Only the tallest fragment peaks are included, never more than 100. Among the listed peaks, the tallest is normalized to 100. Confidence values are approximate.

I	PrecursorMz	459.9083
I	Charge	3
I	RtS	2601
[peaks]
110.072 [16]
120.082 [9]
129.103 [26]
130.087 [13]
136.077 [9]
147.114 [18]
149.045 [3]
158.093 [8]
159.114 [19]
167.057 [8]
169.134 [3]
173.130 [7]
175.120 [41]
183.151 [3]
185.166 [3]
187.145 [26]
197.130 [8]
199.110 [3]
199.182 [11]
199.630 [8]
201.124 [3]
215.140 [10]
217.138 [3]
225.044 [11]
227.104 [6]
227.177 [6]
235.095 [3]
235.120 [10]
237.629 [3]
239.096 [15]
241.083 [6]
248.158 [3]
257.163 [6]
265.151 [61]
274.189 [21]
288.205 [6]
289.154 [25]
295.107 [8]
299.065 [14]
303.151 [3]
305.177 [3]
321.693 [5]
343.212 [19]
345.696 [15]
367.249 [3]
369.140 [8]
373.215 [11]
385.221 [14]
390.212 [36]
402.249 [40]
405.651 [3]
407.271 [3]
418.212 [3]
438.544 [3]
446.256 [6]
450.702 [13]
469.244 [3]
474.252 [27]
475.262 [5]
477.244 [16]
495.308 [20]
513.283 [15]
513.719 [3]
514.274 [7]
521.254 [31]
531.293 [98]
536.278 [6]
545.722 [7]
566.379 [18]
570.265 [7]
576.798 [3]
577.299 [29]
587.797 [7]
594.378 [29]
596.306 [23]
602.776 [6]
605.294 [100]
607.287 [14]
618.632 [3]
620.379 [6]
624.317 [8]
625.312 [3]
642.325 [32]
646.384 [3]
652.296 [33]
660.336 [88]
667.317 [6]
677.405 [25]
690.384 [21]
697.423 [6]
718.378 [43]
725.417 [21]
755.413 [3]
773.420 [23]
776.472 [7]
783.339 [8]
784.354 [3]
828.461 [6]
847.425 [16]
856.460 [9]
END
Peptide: SVRMMLEEQVR
Confidence in the match: 0.99
Calculated monoisotopic mass: 1376.6904 Da; Intensity explained: 47%; Source protein: Transcription factor AP-4 (TFAP4, Q01664); Location: 167-177; Organism: Homo sapiens
Assignments: 175.12 -> y1+ +R, 274.19 -> y2+ +V, 402.25 -> y3+ +Q, 531.29 -> y4+ +E, 660.34 -> y5+ +E, 773.42 -> y6+ +L, 596.31 -> y9++ +RMM, 343.21 -> b3+ +SVR, 474.25 -> b4+ +M, 237.63 -> b4++, 605.29 -> b5+ +M, 303.15 -> b5++, 718.38 -> b6+ +L, 847.43 -> b7+ +E, 158.09 -> y1-NH3+, 257.16 -> y2-NH3+, 385.22 -> y3-NH3+, 513.28 -> y4-H2O+, 642.33 -> y5-H2O+, 755.41 -> y6-H2O+, 587.80 -> y9-NH3++, 159.11 -> a2+, 446.26 -> a4+, 577.30 -> a5+, 690.38 -> a6+

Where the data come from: The material is from Homo sapiens. Proteolysis: trypsin. The peptide ions were fragmented by HCD.